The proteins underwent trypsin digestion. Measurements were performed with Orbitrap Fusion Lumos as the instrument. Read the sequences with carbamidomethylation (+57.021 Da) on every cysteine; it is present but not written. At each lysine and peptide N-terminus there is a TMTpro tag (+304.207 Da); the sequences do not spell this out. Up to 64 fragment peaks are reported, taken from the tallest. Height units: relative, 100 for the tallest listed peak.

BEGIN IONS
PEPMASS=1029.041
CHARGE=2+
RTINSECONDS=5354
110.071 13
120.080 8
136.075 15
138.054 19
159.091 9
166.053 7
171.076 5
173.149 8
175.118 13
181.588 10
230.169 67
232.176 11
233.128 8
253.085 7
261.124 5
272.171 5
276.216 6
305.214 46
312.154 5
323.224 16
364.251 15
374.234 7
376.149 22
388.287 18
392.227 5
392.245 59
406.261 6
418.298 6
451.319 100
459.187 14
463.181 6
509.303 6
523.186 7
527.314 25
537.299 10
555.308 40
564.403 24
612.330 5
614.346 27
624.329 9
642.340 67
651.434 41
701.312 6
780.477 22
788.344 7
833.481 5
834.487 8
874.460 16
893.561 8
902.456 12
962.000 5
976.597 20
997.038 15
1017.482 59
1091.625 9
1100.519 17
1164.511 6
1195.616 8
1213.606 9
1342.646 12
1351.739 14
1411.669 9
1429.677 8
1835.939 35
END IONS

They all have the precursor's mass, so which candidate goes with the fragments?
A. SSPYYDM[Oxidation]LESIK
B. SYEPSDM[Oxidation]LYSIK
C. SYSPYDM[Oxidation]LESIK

It's C: SYSPYDM[Oxidation]LESIK.

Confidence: very high
Labelled peaks: 136.08: imm Y; 233.13: internal PY-CO; 261.12: internal PY; 305.21: cleaved tag; 364.25: a_1; 376.15: internal PYD; 392.25: b_1; 451.32: y_1; 463.18: internal SPYD; 523.19: internal PYDM[Oxidation]; 527.31: a_2; 537.30: b_2-H2O; 555.31: b_2; 564.40: y_2; 614.35: a_3; 624.33: b_3-H2O; 642.34: b_3; 651.43: y_3; 780.48: y_4; 874.46: a_5; 893.56: y_5; 902.46: b_5; 976.60: y_6-CH4SO; 997.04: parent-CH4SO²⁺; 1017.48: b_6; 1091.63: y_7-CH4SO; 1100.52: b_7-CH4SO; 1164.51: b_7; 1213.61: b_8-CH4SO; 1342.65: b_9-CH4SO; 1351.74: y_9-CH4SO; 1429.68: b_10-CH4SO